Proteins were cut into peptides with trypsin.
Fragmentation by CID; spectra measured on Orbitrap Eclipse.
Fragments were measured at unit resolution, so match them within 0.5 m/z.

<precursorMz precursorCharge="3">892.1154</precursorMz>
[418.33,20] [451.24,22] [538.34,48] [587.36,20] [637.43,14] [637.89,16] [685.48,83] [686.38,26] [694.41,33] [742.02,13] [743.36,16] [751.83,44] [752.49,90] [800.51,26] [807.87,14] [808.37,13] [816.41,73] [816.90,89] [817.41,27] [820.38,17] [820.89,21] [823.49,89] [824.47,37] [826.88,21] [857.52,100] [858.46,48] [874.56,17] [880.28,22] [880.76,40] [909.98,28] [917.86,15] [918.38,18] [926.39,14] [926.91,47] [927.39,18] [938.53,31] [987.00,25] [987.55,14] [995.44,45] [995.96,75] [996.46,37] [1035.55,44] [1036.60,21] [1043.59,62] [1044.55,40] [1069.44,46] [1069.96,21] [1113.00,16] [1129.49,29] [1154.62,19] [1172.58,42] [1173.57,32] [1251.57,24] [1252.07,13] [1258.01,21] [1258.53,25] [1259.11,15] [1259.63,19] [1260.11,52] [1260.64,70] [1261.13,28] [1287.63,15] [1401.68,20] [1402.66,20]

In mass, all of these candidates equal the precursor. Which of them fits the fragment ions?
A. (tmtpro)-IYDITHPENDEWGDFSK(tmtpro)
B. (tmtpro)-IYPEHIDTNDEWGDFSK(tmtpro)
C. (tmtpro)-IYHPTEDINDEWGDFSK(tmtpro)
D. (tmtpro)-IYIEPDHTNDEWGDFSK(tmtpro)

Choice D, (tmtpro)-IYIEPDHTNDEWGDFSK(tmtpro).

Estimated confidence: 0.99
Fragment matches: 451.24 is y(1) +K(tmtpro), 538.34 is y(2) +S, 685.48 is y(3) +F, 800.51 is y(4) +D, 857.52 is y(5) +G, 1043.59 is y(6) +W, 1287.63 is y(8) +DE, 1401.68 is y(9) +N, 820.89 is y(11)^2 +HT, 926.91 is y(13)^2 +PD, 1129.49 is y(16)^2 +YIE, 418.33 is b(1) +(tmtpro)-I, 823.49 is b(4) +YIE, 1035.55 is b(6) +PD, 637.43 is b(8)^2 +HT, 816.90 is b(11)^2 +NDE, 995.96 is b(14)^2 +WGD, 1069.44 is b(15)^2 +F, 1113.00 is b(16)^2 +S, 694.41 is b(3) or b(9)^2, 751.83 is y(10)^2 or b(10)^2, 807.87 is b(11)-NH3^2 or b(11)-H2O^2, 1154.62 is b(7)-H2O or y(7)-H2O, 1172.58 is y(7) or b(7), 686.38 is y(3) iso1, 824.47 is b(4) iso1, 858.46 is y(5) iso1, 1036.60 is b(6) iso1, 1044.55 is y(6) iso1, 1402.66 is y(9) iso1